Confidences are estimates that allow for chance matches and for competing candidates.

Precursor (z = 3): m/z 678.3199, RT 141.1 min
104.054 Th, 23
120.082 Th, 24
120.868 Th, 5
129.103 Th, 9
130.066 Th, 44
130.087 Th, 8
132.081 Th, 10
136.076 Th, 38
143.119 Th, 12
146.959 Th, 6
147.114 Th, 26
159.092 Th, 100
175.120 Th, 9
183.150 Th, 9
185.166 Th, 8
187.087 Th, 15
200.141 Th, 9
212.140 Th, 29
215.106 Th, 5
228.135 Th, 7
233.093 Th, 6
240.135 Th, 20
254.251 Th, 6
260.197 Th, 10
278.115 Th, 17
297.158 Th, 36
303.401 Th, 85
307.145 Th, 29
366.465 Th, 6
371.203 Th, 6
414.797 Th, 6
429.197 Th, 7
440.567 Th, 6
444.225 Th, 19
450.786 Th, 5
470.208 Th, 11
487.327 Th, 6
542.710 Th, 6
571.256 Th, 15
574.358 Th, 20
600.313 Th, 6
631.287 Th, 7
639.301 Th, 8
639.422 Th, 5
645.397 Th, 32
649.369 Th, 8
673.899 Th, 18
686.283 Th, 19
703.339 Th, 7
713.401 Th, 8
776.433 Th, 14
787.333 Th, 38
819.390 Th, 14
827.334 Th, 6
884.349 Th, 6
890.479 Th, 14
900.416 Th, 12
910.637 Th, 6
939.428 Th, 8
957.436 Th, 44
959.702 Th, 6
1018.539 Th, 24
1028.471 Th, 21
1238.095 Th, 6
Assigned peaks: 129.10 [y1-18] | 130.09 [y1-17] | 136.08 [imm(Y)] | 147.11 [y1] | 159.09 [imm(W)] | 278.12 [b2] | 307.15 [y2] | 429.20 [int LEDA] | 470.21 [y3] | 571.26 [y4] | 686.28 [y5] | 787.33 [y6] | 819.39 [b7] | 900.42 [y7] | 939.43 [y8-18] | 957.44 [y8] | 1028.47 [y9]
Proposed sequence: YNLEDALWAGLTDTYC[+57.0215]K (0.99)
Mods: carbamidomethylation on C16
Elemental formula: C91H133N21O30S
Theoretical neutral mass: 2031.9248 Da
Precursor error: +6.4 ppm
Explained intensity: 40%
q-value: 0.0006
From protein: HL08109p (Acaa, Q9VL70)
Organism: Drosophila melanogaster
Precursor neutral mass: 2031.938 Da
Termini: one end was not made by the enzyme
Order not shown by the fragments: Y1-N2, L3-L7

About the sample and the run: Species of origin: Drosophila melanogaster. Larvae grown on holidic food with light or isotope-labelled serine; total larval proteins reduced, alkylated, trypsin-digested, desalted on C18; LC-MS/MS on Q Exactive HF. Proteins were proteolysed with trypsin. Fragmentation by HCD.